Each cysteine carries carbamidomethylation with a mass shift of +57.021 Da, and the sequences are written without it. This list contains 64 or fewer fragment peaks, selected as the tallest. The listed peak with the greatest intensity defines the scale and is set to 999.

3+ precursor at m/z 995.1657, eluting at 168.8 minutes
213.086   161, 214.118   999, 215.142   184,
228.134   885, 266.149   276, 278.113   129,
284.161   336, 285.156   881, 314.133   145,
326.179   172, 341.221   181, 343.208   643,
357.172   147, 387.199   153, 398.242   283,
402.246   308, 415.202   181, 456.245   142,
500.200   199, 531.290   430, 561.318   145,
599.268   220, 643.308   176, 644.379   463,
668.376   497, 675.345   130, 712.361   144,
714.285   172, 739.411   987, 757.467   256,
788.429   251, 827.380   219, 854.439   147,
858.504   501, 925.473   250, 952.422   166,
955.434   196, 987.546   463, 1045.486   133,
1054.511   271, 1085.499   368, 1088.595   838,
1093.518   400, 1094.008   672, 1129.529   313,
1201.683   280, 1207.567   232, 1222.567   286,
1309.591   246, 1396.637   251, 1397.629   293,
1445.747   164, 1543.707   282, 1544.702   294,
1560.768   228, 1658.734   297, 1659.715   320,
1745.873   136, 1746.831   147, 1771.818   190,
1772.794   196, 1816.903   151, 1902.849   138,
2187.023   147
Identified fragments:
m/z 402.25: y3 +NLR
m/z 531.29: y4 +E
m/z 266.15: y4²⁺
m/z 644.38: y5 +L
m/z 757.47: y6 +L
m/z 858.50: y7 +T
m/z 987.55: y8 +E
m/z 1088.60: y9 +T
m/z 1201.68: y10 +L
m/z 1445.75: y12 +DE
m/z 1560.77: y13 +N(deam)
m/z 1745.87: y15 +NA
m/z 1816.90: y16 +A
m/z 228.13: b2 +NI
m/z 341.22: b3 +I
m/z 456.25: b4 +D
m/z 955.43: b9
m/z 1054.51: b10 +V
m/z 1207.57: y22-NH3²⁺
m/z 314.13: internal PDT
m/z 398.24: internal VIAN
m/z 500.20: internal PDTGE
m/z 599.27: internal PDTGEV
Top hit: NIIDPDTGEVIANAN(deam)DELTETLLENLR
Probability: 90%
Alternative assignments: NIIDPDTGEVIAN(deam)ANDELTETLLENLR, probability 5%
Positional isomers that this scan does not fully resolve.
Theoretical neutral mass: 2982.4670 Da | Matched intensity: 37% | Bond coverage: 17 of 26 | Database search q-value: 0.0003 | Protein: DNA-directed RNA polymerase subunit beta (rpoB, Q1LI20)

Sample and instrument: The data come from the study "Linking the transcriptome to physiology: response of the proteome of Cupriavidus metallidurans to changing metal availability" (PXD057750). The sample analysed here came from Cupriavidus metallidurans CH34. The sample: medium: Tris-buffered mineral salt medium with sodium gluconate. The peptides come from proteins digested with trypsin. Instrument: Orbitrap Exploris 480, HCD.